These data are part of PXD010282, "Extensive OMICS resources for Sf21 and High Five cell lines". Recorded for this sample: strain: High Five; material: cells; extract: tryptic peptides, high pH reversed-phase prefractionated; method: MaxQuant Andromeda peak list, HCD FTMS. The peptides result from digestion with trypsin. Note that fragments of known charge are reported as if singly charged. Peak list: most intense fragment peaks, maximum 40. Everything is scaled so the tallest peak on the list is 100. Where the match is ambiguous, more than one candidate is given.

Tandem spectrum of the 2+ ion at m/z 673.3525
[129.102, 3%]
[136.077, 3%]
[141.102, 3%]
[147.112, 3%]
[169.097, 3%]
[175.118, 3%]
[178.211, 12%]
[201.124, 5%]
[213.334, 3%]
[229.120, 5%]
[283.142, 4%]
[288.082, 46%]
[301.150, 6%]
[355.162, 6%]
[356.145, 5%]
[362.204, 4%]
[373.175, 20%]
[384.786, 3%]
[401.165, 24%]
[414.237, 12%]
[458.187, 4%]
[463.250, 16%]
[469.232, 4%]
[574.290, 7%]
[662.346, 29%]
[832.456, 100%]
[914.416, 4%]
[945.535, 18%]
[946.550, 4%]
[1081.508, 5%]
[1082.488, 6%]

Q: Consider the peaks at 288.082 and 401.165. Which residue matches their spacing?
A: Spacing 113.083 -> leucine or isoleucine (L/I), residue mass 113.084.

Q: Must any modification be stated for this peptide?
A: No, none.

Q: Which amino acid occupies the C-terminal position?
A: Lysine, K.

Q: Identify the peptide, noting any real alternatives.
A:
  GDDLIGIAQTGTGK - 0.99

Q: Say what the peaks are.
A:
129.10 → y1-H2O+
147.11 → y1+
283.14 → internal AQT-H2O
288.08 → b3+
301.15 → internal AQT
362.20 → y4+
401.17 → b4+
414.24 → internal IAQT
463.25 → y5+
662.35 → y7+
832.46 → y9+
945.54 → y10+

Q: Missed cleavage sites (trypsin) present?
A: It has none.